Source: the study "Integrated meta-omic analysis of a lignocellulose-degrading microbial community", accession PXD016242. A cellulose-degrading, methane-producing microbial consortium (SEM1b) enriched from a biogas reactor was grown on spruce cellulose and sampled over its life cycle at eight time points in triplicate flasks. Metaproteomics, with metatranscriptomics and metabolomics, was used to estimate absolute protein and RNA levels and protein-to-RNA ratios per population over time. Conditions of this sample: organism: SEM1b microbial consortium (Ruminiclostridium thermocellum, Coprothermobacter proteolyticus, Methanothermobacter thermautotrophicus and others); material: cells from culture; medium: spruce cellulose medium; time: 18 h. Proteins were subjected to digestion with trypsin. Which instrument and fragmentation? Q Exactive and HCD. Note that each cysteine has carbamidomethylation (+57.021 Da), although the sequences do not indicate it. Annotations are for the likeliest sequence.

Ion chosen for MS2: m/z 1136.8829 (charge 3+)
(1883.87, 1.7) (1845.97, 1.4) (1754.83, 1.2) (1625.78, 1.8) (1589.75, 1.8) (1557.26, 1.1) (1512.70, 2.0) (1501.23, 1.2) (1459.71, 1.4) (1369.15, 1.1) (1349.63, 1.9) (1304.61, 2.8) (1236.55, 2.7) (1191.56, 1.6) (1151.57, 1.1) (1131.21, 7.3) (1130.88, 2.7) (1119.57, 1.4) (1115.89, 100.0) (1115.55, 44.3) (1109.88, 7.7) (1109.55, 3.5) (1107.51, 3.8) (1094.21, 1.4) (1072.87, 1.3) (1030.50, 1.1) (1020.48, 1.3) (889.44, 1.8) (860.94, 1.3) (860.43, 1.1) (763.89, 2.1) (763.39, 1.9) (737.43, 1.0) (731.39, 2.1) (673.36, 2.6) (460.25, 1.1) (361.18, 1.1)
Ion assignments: 361.18 -> y3, 460.25 -> y4, 673.36 -> y6, 889.44 -> y8, 1020.48 -> y9, 1107.51 -> y10, 1236.55 -> y11, 1349.63 -> y12, 1512.70 -> y13, 1625.78 -> y14, 1754.83 -> y15, 1883.87 -> y16, 1191.56 -> y20^2, 1304.61 -> y22^2, 763.39 -> b13^2, 1030.50 -> b17^2, 1151.57 -> b19^2, 737.43 -> b7-CH4SO, 1115.55 -> precursor-CH4SO^3, 1130.88 -> precursor-H2O^3, 1131.21 -> precursor-NH3^3, 763.89 -> b13^2+i, 1115.89 -> precursor-CH4SO^3+i
Match: EVVM(+15.99)GIRPENIRDEEIYLESMSENVVEGR
How sure: confident
Lower-ranked matches: none close
Intensity explained: 87%; Protein's organism: Acetivibrio thermocellus; Stretches of unproven order: E1-R7, P8-E9, N10-D13, S22-E23, N24-V25, E27-R29